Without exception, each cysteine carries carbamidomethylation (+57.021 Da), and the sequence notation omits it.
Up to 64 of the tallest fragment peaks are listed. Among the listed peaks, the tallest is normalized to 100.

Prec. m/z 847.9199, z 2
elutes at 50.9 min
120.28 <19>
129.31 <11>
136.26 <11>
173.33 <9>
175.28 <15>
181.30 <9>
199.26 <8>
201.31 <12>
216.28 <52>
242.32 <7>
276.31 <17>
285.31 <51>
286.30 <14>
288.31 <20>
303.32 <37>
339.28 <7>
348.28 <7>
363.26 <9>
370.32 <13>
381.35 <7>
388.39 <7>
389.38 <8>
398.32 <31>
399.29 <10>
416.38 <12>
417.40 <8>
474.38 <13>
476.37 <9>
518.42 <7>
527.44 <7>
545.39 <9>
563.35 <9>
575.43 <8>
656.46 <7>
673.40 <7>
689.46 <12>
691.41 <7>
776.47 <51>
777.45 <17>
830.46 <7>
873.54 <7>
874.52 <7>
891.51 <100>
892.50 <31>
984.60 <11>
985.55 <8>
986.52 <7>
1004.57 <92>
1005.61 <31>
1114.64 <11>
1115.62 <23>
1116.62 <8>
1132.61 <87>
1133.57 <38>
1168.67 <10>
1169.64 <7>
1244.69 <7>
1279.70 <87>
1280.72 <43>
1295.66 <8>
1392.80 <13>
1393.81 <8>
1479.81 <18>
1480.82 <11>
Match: SQSLFQIDSNTGEIR [confident]
PTMs: none
Molecular formula: C71H115N21O27
Calculated monoisotopic mass: 1693.8271 Da
Error: -1.1 ppm
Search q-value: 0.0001
Source protein: Uncharacterized protein (A0A913X7I8)
Residues: 2279-2293
Organism: Exaiptasia diaphana
Stretches of unproven order: S1-Q2, G12-E13
Marked peaks: 175.28 = y1 +R, 288.31 = y2 +I, 474.38 = y4 +GE, 575.43 = y5 +T, 689.46 = y6 +N, 776.47 = y7 +S, 891.51 = y8 +D, 1004.57 = y9 +I, 1132.61 = y10 +Q, 1279.70 = y11 +F, 1392.80 = y12 +L, 1479.81 = y13 +S, 216.28 = b2 +SQ, 303.32 = b3 +S, 416.38 = b4 +L, 563.35 = b5 +F, 691.41 = b6 +Q, 873.54 = y8-H2O, 874.52 = y8-NH3, 1114.64 = y10-H2O, 1115.62 = y10-NH3, 199.26 = b2-NH3, 285.31 = b3-H2O, 398.32 = b4-H2O, 545.39 = b5-H2O, 673.40 = b6-H2O, 388.39 = a4, 120.28 = imm. F, 777.45 = y7 iso1, 892.50 = y8 iso1, 1005.61 = y9 iso1, 1116.62 = y10-NH3 iso1, 1133.57 = y10 iso1, 1280.72 = y11 iso1, 1393.81 = y12 iso1, 1480.82 = y13 iso1

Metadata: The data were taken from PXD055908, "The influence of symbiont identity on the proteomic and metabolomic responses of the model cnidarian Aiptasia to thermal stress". Material from Exaiptasia diaphana was analysed. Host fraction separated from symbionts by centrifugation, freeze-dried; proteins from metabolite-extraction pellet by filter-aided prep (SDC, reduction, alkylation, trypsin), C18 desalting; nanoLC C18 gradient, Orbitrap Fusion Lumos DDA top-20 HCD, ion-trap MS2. Conditions of this sample: material: host tissue fraction (symbionts removed). The proteins had been digested by trypsin. These are HCD spectra acquired on Orbitrap Fusion Lumos. Fragment tolerance: 0.5 m/z.